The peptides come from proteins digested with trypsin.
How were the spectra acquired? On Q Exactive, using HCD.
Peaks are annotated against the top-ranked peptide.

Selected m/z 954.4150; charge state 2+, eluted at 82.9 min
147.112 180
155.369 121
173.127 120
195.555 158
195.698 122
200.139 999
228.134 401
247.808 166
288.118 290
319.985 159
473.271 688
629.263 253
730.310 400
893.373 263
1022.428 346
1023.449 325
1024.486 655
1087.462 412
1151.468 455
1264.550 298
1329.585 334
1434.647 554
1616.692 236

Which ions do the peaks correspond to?
y1 +K (147.11), y5 (629.26), y6 +T (730.31), y7 +Y (893.37), y8 +E (1022.43), y9 +E (1151.47), y10 +L (1264.55), b2 +NI (228.13), y9-CH4SO (1087.46), y11-CH4SO (1329.59), y14-CH4SO (1616.69), a2 (200.14), internal-SEA (288.12)

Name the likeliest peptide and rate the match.
NISEAELEEYTSTM(ox)M(ox)K
Estimated probability: 99%

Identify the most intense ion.
The identity of the m/z 200.139 peak is a2: the first 2 residues (NI), charge 1+, minus CO.

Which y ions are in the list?
y1, y5, y6, y7, y8, y9 and y10.